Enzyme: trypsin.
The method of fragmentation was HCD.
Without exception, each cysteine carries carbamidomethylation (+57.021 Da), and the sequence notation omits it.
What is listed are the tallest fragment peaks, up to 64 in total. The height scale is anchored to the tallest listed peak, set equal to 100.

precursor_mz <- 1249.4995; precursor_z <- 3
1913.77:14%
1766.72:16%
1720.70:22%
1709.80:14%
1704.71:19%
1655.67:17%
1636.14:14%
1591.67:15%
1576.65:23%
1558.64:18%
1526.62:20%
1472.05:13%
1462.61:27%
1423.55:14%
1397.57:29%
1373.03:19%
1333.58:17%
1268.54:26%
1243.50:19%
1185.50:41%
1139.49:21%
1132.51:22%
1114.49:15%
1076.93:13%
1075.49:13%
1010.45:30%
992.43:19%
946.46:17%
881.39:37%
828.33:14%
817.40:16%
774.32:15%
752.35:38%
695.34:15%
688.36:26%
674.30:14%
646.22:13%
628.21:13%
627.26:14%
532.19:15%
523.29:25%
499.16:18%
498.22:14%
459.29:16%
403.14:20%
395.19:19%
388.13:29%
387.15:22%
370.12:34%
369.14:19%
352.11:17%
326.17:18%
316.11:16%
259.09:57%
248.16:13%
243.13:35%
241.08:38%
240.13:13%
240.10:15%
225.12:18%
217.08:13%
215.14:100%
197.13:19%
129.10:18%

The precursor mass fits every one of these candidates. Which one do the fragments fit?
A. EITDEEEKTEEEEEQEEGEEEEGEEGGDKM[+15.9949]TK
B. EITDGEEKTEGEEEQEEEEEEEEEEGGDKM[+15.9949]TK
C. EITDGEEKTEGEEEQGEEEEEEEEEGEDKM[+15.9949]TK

EITDGEEKTEGEEEQEEEEEEEEEEGGDKM[+15.9949]TK, choice B.

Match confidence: firm, 99%
Fragment assignments: 129.10 is y1-H2O, 215.14 is a2, 217.08 is int(TD), 225.12 is b2-H2O, 241.08 is int(EE-H2O), 243.13 is b2, 248.16 is y2, 259.09 is int(EE), 316.11 is int(GEE), 326.17 is b3-H2O, 369.14 is int(EEQ-H2O), 370.12 is int(EEE-H2O), 387.15 is int(EEQ), 388.13 is int(EEE), 395.19 is y3, 403.14 is int(TDGE), 459.29 is y4-CH4SO, 498.22 is b5-H2O, 523.29 is y4, 627.26 is b6-H2O, 688.36 is y7-CH4SO, 695.34 is y6, 752.35 is y7, 774.32 is b7, 817.40 is y8-CH4SO, 828.33 is y14++, 881.39 is y8, 992.43 is y9-H2O, 1010.45 is y9, 1075.49 is y10-CH4SO, 1076.93 is y18-H2O++, 1114.49 is b10-H2O, 1132.51 is b10, 1139.49 is y10, 1243.50 is precursor-H2O+++, 1268.54 is y11, 1333.58 is y12-CH4SO, 1397.57 is y12, 1462.61 is y13-CH4SO, 1526.62 is y13, 1558.64 is b14-H2O, 1576.65 is b14, 1636.14 is y28-NH3++, 1655.67 is y14, 1704.71 is b15, 1720.70 is y15-CH4SO, 1766.72 is y15-H2O, 1913.77 is y16